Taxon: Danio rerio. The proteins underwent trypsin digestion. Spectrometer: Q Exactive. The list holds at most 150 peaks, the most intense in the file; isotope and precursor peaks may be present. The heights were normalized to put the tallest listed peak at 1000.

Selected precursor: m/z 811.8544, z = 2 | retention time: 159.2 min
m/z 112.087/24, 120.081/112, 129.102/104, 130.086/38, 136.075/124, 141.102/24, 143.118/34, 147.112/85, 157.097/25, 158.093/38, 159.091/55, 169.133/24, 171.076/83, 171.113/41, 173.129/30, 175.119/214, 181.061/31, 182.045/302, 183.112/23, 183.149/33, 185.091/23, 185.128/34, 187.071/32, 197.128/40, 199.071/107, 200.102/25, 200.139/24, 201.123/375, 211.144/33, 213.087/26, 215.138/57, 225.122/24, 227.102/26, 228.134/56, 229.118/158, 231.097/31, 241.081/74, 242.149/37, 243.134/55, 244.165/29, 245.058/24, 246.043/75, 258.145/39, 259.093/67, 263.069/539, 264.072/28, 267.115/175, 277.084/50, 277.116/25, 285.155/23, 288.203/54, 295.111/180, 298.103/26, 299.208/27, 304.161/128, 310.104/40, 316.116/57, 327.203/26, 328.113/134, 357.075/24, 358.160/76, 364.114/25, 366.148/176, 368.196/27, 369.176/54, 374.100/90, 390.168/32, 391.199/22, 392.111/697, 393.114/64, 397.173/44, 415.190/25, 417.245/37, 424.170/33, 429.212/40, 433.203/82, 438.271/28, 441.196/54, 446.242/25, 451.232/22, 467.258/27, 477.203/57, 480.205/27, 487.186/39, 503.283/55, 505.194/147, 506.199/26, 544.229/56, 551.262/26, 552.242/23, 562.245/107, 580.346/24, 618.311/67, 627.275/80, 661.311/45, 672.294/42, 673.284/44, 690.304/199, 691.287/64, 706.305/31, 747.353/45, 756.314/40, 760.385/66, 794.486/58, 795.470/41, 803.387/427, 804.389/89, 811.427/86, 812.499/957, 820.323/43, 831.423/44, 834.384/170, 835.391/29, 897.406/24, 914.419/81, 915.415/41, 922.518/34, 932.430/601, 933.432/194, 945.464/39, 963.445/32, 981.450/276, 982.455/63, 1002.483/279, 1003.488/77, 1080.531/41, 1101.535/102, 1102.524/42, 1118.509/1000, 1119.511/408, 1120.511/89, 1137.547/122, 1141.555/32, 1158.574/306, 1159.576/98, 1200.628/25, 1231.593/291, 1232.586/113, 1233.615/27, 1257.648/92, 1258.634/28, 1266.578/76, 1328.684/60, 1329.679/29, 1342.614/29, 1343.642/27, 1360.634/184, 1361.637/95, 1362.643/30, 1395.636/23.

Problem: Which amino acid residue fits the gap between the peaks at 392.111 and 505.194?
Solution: The gap equals 113.083 and corresponds to leucine or isoleucine (L/I), which has a residue mass of 113.084.

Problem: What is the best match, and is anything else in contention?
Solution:
1. DM(+15.99)ELWELQEEER | 99%

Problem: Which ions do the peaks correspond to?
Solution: 112.087: imm. R-NH3, 158.093: y1-NH3, 159.091: imm. W, 175.119: y1, 199.071: b2-CH4SO, 215.138: internal EL-CO, 225.122: internal EL-H2O, 231.097: internal EE-CO, 241.081: internal EE-H2O, 242.149: internal LQ, 243.134: internal EL, 245.058: b2-H2O, 259.093: internal EE, 263.069: b2, 264.072: b2+i, 277.084: internal M(+15.99)E, 304.161: y2, 328.113: b3-CH4SO, 364.114: a3, 374.100: b3-H2O, 390.168: internal M(+15.99)EL, 392.111: b3, 393.114: b3+i, 415.190: y3-H2O, 429.212: internal ELW, 433.203: y3, 441.196: b4-CH4SO, 477.203: a4, 487.186: b4-H2O, 505.194: b4, 506.199: b4+i, 562.245: y4, 627.275: b5-CH4SO, 672.294: y5-H2O, 673.284: y5-NH3, 690.304: y5, 756.314: b6-CH4SO, 803.387: y6, 804.389: y6+i, 820.323: b6, 914.419: y7-H2O, 915.415: y7-H2O+i, 932.430: y7, 933.432: y7+i, 1118.509: y8, 1119.511: y8+i, 1120.511: y8+2i, 1231.593: y9, 1232.586: y9+i, 1342.614: y10-H2O, 1360.634: y10, 1361.637: y10+i, 1362.643: y10+2i
Likely interfering peptide: MYAVGVGNAVEDELR (2+), giving 288.203: y2, 295.111: b2, 366.148: b3, 417.245: y3, 661.311: y5, 760.385: y6, 831.423: y7, 945.464: y8, 1002.483: y9, 1158.574: y11, 1257.648: y12, 1328.684: y13